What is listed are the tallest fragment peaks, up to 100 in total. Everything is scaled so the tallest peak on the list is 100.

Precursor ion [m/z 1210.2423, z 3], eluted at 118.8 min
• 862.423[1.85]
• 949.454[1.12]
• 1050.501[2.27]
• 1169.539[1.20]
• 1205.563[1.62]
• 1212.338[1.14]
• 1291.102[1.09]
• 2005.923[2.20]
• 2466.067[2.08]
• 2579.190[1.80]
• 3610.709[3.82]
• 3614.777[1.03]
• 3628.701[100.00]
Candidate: ITGGSHFYVSDEAQNN[Deamidated]GLIDAFGALTSGNTDLSQK (40%); alternatively ITGGSHFYVSDEAQNNGLIDAFGALTSGNTDLSQK with an M+1 precursor (10%); alternatively ITGGSHFYVSDEAQN[Deamidated]NGLIDAFGALTSGNTDLSQK (5%); alternatively none of these (45%)
Observed mass: 3627.705 Da
Fragment assignments (first sequence): y8 at 862.423, y9 at 949.454, y10 at 1050.501, b22++ at 1169.539, b25 at 2579.190, prec at 3628.701

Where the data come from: Sample organism: Homo sapiens. Sample details: material: esophageal biopsy. The proteins underwent trypsin digestion. The mass spectrometer was timsTOF Pro 2.